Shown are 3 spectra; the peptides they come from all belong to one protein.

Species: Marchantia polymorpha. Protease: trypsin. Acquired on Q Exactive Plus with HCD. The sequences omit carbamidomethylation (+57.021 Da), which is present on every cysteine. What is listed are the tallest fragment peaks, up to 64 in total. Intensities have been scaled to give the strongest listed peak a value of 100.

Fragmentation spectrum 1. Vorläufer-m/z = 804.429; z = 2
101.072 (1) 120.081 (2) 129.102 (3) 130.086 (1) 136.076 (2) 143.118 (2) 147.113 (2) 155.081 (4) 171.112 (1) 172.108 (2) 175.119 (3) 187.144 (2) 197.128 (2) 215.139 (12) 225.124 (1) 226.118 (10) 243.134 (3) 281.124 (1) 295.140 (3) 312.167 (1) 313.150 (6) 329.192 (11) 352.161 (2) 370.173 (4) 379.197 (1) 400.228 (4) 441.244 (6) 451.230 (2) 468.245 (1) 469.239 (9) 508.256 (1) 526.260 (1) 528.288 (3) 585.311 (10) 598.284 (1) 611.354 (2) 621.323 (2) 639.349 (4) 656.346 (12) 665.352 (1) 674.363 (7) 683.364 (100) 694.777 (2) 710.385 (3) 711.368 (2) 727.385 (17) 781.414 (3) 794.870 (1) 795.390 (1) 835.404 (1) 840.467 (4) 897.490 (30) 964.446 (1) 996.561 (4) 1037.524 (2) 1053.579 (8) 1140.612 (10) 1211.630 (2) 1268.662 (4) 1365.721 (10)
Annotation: 175.12 = y1; 329.19 = y3; 400.23 = y4; 528.29 = y6; 585.31 = y7; 656.35 = y8; 727.39 = y9; 840.47 = y10; 897.49 = y11; 996.56 = y12; 1053.58 = y13; 1140.61 = y14; 1268.66 = y16; 1365.72 = y17; 683.36 = y17^2+; 243.13 = b2; 468.25 = b5; 711.37 = b8; 312.17 = y3-17; 674.36 = y17-18^2+; 225.12 = b2-18; 379.20 = b4-18; 215.14 = a2; 143.12 = int GL-28; 155.08 = int PG; 171.11 = int GL; 226.12 = int PGA; 313.15 = int PGAS; 370.17 = int PGASG; 469.24 = int PGASGV
Candidate: EIPGASGVGLAAGGAAPGR
Probability correct: 99%

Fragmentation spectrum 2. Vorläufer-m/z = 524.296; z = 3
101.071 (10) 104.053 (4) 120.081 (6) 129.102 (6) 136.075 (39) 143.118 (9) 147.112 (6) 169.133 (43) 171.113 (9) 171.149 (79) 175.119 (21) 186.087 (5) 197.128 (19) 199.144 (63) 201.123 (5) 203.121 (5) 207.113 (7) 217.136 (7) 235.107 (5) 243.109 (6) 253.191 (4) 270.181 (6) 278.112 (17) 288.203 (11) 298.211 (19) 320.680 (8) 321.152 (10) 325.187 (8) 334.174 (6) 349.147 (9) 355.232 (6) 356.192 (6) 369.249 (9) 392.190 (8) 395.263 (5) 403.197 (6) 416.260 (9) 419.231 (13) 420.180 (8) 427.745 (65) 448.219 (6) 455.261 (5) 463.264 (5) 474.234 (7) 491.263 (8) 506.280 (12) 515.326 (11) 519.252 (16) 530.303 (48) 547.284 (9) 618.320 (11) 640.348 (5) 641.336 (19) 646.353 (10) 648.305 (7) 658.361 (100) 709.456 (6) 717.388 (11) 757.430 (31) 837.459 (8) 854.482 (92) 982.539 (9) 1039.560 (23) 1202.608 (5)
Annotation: 175.12 = y1; 288.20 = y2; 416.26 = y3; 530.30 = y4; 658.36 = y5; 757.43 = y6; 854.48 = y7; 427.75 = y7^2+; 463.26 = y8^2+; 982.54 = y9; 1039.56 = y10; 199.14 = b2; 298.21 = b3; 369.25 = b4; 646.35 = b7; 717.39 = b8; 641.34 = y5-17; 837.46 = y7-17; 419.23 = y7-17^2+; 171.15 = a2; 143.12 = int VA-28; 169.13 = int PV-28; 171.11 = int VA; 186.09 = int GGA; 197.13 = int PV; 207.11 = int AY-28; 235.11 = int AY; 243.11 = int QN; 270.18 = int VVA; 278.11 = int YGG; 325.19 = int PVQ; 334.17 = int VAY; 349.15 = int AYGG; 356.19 = int NQL; 101.07 = immonium Q; 136.08 = immonium Y
Candidate: VVVAYGGAPVQNQLR
Probability correct: 99%

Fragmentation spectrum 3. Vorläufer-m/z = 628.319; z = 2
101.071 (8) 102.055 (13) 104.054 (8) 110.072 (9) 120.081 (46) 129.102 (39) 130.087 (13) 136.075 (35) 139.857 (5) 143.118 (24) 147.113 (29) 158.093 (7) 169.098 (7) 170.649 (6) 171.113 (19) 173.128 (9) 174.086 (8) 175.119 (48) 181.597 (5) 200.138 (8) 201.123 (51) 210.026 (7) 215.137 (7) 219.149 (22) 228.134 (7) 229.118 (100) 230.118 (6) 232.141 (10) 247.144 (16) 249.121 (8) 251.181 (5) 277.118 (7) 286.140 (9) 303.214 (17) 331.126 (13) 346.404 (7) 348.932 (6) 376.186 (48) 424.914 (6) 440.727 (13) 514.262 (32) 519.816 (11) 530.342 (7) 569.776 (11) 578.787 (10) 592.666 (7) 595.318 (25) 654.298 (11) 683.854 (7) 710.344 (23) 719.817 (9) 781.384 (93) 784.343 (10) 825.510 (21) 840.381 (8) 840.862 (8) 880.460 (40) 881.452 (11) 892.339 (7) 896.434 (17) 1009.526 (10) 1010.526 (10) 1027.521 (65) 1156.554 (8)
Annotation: 175.12 = y1; 303.21 = y2; 595.32 = y4; 710.34 = y5; 781.38 = y6; 880.46 = y7; 440.73 = y7^2+; 1027.52 = y8; 514.26 = y8^2+; 1156.55 = y9; 578.79 = y9^2+; 229.12 = b2; 376.19 = b3; 158.09 = y1-17; 569.78 = y9-18^2+; 201.12 = a2; 143.12 = int VA-28; 171.11 = int VA; 219.15 = int FV-28; 247.14 = int FV; 249.12 = int EF-28; 277.12 = int EF; 286.14 = int VAD; 102.06 = immonium E; 120.08 = immonium F; 136.08 = immonium Y
Candidate: VEFVADYEKR
Probability correct: 99%

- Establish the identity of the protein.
  RNA helicase (AXG93_3384s1470, A0A176WGC9).

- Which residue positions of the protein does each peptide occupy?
  EIPGASGVGLAAGGAAPGR (92-110), VVVAYGGAPVQNQLR (236-250), VEFVADYEKR (358-367).

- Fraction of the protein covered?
  The peptides include 44 of the 586 residues of the protein (8%).